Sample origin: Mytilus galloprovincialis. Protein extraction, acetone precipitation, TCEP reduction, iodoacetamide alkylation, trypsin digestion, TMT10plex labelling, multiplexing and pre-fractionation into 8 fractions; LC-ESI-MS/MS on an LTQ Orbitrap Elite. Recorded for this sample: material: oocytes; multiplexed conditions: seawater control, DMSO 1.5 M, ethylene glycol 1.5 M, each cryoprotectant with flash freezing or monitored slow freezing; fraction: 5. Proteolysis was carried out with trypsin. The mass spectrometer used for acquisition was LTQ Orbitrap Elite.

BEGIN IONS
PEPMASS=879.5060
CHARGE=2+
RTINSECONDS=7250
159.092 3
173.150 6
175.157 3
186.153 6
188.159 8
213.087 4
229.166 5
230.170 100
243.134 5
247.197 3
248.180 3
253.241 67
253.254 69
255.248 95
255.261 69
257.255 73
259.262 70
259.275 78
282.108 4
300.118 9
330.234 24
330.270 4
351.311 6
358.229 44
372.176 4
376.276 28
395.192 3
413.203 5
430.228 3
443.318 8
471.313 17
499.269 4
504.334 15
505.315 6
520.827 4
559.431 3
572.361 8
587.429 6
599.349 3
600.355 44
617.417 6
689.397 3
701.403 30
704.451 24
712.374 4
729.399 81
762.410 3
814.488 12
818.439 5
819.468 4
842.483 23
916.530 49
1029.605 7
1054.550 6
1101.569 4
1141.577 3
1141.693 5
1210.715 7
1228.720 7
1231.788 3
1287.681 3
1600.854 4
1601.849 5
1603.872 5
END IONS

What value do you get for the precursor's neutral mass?
Evaluating 2 × (m/z − 1.00728) gives 1756.997 Da.

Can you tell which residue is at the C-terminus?
Lysine, written K.

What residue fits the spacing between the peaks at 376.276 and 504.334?
That is a gap of 128.058, so it matches glutamine (Q) (residue mass 128.059).

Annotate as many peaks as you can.
376.276 y1 | 504.334 y2 | 617.417 y3 | 704.451 y4 | 916.530 y6 | 1029.605 y7 | 358.229 b1 | 471.313 b2 | 600.355 b3 | 729.399 b4 | 842.483 b5 | 712.374 b4-NH3 | 330.234 a1 | 443.318 a2 | 572.361 a3 | 701.403 a4 | 814.488 a5 | 282.108 internal PDS-H2O | 300.118 internal PDS | 372.176 internal LEE | 413.203 internal IPDS | 230.170 intact tag

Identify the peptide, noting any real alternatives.
(tmt)-QLEEIPDSLQK(tmt) - 99%

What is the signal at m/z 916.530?
That's y6 at m/z 916.530, in other words the last 6 residues (PDSLQK), charge 1+.

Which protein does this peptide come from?
Vitellogenin (MGAL_10B083961, A0A8B6F3S5), residues 1416 to 1426.

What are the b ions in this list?
b1, b2, b3, b4 and b5.